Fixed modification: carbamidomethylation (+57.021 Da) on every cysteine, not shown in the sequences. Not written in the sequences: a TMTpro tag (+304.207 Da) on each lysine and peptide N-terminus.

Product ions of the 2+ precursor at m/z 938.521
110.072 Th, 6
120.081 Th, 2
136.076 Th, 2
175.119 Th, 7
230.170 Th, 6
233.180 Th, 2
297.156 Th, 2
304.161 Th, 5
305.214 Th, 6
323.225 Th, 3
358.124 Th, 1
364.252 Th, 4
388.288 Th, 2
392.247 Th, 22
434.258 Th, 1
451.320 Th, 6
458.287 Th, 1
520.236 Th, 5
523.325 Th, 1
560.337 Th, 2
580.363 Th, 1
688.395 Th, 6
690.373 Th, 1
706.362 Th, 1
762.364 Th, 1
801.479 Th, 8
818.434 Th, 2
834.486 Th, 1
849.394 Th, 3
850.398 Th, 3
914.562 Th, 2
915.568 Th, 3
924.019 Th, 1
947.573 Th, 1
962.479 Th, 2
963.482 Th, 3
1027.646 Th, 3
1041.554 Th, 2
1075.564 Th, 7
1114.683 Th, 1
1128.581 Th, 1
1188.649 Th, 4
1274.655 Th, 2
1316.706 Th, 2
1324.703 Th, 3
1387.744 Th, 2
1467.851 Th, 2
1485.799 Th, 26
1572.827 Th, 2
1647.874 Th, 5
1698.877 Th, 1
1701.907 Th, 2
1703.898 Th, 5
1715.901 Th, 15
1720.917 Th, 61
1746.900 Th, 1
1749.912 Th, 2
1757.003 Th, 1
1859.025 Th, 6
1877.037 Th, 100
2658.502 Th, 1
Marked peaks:
* 175.119 = y1 +R
* 304.161 = y2 +E
* 520.236 = y4 +SE
* 762.364 = y6 +LE
* 849.394 = y7 +S
* 962.479 = y8 +I
* 1075.564 = y9 +L
* 1188.649 = y10 +I
* 1316.706 = y11 +Q
* 1387.744 = y12 +A
* 392.247 = b1 +S
* 560.337 = b3 +PA
* 688.395 = b4 +Q
* 801.479 = b5 +I
* 914.562 = b6 +L
* 1027.646 = b7 +I
* 1114.683 = b8 +S
* 364.252 = a1
* 297.156 = internal-PAQ
* 523.325 = internal-PAQIL
* 305.214 = intact tag
* 850.398 = y7 M+1
Leading candidate: SPAQILISLESEER (prob. 99%)
Calculated monoisotopic mass: 1875.0274 Da
Protein: Dystrophin isoform X1 (LOC103059503, A0A9F2WC57)
Neutral mass: 1875.027 Da

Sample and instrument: The origin of the sample is Python bivittatus. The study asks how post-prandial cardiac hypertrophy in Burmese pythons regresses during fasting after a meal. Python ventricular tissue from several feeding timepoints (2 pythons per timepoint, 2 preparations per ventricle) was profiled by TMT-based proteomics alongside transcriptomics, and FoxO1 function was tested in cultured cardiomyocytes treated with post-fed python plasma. Sample details: material: heart ventricle tissue; mixed: pooled feeding timepoints (TMT multiplex). The peptides come from proteins digested with trypsin. Mass spectrometer: Q Exactive HF-X. The software merged each recognised isotope cluster into one peak at charge 1.